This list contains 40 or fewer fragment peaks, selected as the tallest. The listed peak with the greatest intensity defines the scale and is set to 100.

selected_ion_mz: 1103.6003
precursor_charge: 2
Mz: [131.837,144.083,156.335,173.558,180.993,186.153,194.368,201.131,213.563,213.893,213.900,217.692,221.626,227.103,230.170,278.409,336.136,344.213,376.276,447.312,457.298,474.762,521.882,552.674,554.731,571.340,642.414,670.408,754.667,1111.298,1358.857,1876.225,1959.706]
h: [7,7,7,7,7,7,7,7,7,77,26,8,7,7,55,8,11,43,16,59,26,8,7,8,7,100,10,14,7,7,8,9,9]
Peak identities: 376.276 is y1+ +K[+229.1629], 447.312 is y2+ +A, 344.213 is b1+ +[+229.1629]-N, 457.298 is b2+ +L, 571.340 is b3+ +N, 670.408 is b4+ +V, 642.414 is a4+, 227.103 is internal-PE, 230.170 is cleaved tag
Suggested sequence: [+229.1629]-NLNVPELTQQMFDAK[+229.1629]
Conf.: strong
Mods: a TMT 6/10/11-plex tag on the N-terminus and a TMT 6/10/11-plex tag on K15; Calculated monoisotopic mass: 2205.1869 Da

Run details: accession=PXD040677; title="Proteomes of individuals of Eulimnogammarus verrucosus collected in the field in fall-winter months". The sample: organism: Eulimnogammarus verrucosus; material: whole body; setting: lake littoral, field collected. The protein sample was treated with trypsin for digestion. The mass spectrometer was Q Exactive HF. Fragment m/z values are singly charged equivalents where a charge could be assigned, and as recorded otherwise.